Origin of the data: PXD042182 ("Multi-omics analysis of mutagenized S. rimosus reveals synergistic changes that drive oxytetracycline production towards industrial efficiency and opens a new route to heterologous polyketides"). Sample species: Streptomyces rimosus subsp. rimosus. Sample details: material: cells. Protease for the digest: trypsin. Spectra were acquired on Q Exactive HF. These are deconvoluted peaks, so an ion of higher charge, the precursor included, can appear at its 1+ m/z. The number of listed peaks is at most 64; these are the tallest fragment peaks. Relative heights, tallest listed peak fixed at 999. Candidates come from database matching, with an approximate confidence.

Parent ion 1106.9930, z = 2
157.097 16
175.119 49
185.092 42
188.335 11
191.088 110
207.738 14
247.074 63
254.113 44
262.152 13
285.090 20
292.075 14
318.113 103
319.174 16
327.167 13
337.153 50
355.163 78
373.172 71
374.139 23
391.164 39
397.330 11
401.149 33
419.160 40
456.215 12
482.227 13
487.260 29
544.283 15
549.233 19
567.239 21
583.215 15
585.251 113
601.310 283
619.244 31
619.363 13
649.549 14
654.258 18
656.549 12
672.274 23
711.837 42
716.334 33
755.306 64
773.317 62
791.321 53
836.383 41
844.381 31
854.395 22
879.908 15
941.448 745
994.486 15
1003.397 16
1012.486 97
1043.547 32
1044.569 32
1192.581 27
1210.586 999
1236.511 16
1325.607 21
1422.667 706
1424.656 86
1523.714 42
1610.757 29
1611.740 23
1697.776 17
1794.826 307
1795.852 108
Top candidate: MDATPSSTPDPTAPGADGGPAGSR (near certain, 99%)
Elemental formula: C89H141N27O37S | Calculated monoisotopic mass: 2211.9702 Da | Bond coverage: 19 of 23 | Species: Streptomyces rimosus | Observed mass: 2211.971 Da | Order not shown by the fragments: M1-D2, P11-T12, G15-A16, P20-A21
Explained peaks: PS-CO internal at 157.10; y1 at 175.12; PS internal at 185.09; b2 at 247.07; y2 at 262.15; b3 at 318.11; y3 at 319.17; TAPG internal at 327.17; TPSS internal at 373.17; a4 at 391.16; b4-H2O at 401.15; b4 at 419.16; PDPTA internal at 482.23; y5 at 487.26; y6 at 544.28; PSSTPD internal at 585.25; y7 at 601.31; b7-H2O at 672.27; y16^2+ at 711.84; y8 at 716.33; b8-H2O at 773.32; b8 at 791.32; y10 at 844.38; y11 at 941.45; y12-H2O at 994.49; b10 at 1003.40; y12 at 1012.49; y14-H2O at 1192.58; y14 at 1210.59; y15 at 1325.61; y16 at 1422.67; y17 at 1523.71; y18 at 1610.76; y19 at 1697.78; y20 at 1794.83